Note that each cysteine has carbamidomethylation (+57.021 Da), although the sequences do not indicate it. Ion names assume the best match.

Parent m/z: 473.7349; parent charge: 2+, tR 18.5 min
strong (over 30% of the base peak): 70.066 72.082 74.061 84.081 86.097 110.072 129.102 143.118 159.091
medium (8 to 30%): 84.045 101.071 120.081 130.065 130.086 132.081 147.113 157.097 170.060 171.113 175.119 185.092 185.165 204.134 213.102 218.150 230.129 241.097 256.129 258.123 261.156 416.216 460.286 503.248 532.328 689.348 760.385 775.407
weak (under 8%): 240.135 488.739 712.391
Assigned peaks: 147.113: y1, 204.134: y2, 416.216: y4, 503.248: y5, 689.348: y7, 760.385: y8, 258.123: b2, 129.102: y1-H2O, 130.086: y1-NH3, 230.129: a2, 70.066: Imm-P, 72.082: Imm-V, 84.081: Imm-K-NH3, 159.091: Imm-W
Top hit: WASVSPDGK, probability 0.99
PTMs: none
Calculated monoisotopic mass: 945.4556 Da
Mass error: -0.4 ppm
Intensity explained: 47%
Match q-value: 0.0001
From protein: TolB protein (CCNA_00115, A0A0H3C2S9)
Position in protein: 384-392
Neutral mass: 945.455 Da

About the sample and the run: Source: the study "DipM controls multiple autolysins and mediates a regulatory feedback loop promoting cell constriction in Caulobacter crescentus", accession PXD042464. The origin of the sample is Caulobacter vibrioides. Sample details: strain: NA1000 derivative; material: cells; extract: anti-FLAG co-immunoprecipitation after formaldehyde crosslinking. The protease here was trypsin. The instrument in this experiment was Q Exactive Plus; ions were fragmented by HCD.